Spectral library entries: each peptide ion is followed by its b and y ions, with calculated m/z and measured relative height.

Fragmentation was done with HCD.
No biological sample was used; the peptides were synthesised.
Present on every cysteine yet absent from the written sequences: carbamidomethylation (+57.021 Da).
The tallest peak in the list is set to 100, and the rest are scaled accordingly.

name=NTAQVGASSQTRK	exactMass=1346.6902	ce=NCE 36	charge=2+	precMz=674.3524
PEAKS
147.113:4.0% <y1>
216.098:53.1% <b2>
287.135:15.0% <b3>
353.696:1.1% <y6++>
404.262:2.9% <y3>
415.194:13.6% <b4>
417.725:3.5% <y8++>
467.259:3.3% <y9++>
514.262:4.6% <b5>
531.289:1.0% <y10++>
532.320:2.6% <y4>
566.807:5.0% <y11++>
571.283:0.9% <b6>
619.352:8.3% <y5>
777.421:10.9% <y7>
834.443:100.0% <y8>
933.511:57.6% <y9>
1061.570:29.8% <y10>
1132.607:16.7% <y11>

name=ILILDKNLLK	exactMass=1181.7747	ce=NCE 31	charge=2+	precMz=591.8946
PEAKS
147.113:20.7% <y1>
227.175:100.0% <b2>
260.197:7.8% <y2>
340.259:20.8% <b3>
373.281:2.7% <y3>
422.269:10.9% <y7++>
453.344:1.4% <b4>
478.811:64.8% <y8++>
487.324:9.3% <y4>
535.353:39.3% <y9++>
568.370:2.1% <b5>
615.419:20.8% <y5>
696.465:0.9% <b6>
730.446:46.9% <y6>
810.508:22.9% <b7>
843.530:90.9% <y7>
923.592:14.8% <b8>
956.614:98.5% <y8>
1036.677:3.9% <b9>
1069.698:11.8% <y9>

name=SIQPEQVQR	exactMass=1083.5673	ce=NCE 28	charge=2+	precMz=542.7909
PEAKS
175.119:5.7% <y1>
201.123:20.9% <b2>
303.178:6.6% <y2>
329.182:15.0% <b3>
378.704:8.5% <y6++>
402.246:3.9% <y3>
442.733:4.6% <y7++>
530.305:4.6% <y4>
659.347:3.2% <y5>
756.400:100.0% <y6>
884.458:15.6% <y7>

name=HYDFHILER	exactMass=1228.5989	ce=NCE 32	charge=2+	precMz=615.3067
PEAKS
175.119:30.6% <y1>
301.130:57.7% <b2>
304.162:7.6% <y2>
334.198:4.3% <y5++>
350.646:2.2% <b5++>
407.188:1.9% <b6++>
407.732:5.8% <y6++>
416.156:13.7% <b3>
417.246:12.7% <y3>
463.730:0.8% <b7++>
465.246:3.3% <y7++>
528.251:2.3% <b8++>
530.330:15.4% <y4>
546.777:23.0% <y8++>
563.225:11.4% <b4>
667.389:22.3% <y5>
700.284:7.7% <b5>
813.368:4.5% <b6>
814.457:44.6% <y6>
926.452:2.5% <b7>
929.484:100.0% <y7>
1055.495:3.3% <b8>
1092.547:73.2% <y8>

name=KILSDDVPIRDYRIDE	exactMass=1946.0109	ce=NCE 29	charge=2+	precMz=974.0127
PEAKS
242.186:3.1% <b2>
263.087:1.2% <y2>
355.270:3.2% <b3>
376.171:0.6% <y3>
532.273:2.2% <y4>
557.329:9.8% <b5>
588.804:5.8% <y9++>
638.338:53.4% <y10++>
672.356:24.0% <b6>
695.336:100.0% <y5>
695.852:38.8% <y11++>
771.425:8.8% <b7>
786.431:11.5% <b13++>
796.881:2.6% <y13++>
810.363:5.4% <y6>
842.973:2.5% <b14++>
853.423:5.7% <y14++>
900.486:78.0% <b15++>
981.562:1.0% <b9>
1137.663:2.1% <b10>
1176.601:4.2% <y9>
1252.690:36.2% <b11>
1275.669:5.9% <y10>